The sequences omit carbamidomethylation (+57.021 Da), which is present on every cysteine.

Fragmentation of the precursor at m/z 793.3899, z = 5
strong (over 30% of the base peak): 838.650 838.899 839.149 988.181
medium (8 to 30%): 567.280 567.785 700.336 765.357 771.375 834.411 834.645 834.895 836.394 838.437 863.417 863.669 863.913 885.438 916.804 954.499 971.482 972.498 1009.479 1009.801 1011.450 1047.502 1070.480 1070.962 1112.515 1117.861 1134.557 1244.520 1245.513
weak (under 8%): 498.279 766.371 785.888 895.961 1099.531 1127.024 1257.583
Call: ATLLNVPDLSDSIHSANASERDDISEIQSLASDHSVR, probability 60%
Explained peaks: 498.279: y4 | 700.336: y6 | 771.375: y7 | 971.482: y9 | 1009.479: y28+++ | 1117.861: y31+++

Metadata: Sample: Cricetulus griseus. Conditions of this sample: strain: CHO-K1 (monoclonal antibody producing); material: cells; medium: SFM-II; treatment: 37 °C (no shift). Protease used: trypsin. The fragmentation method was HCD, and the measurements were made on Orbitrap Eclipse.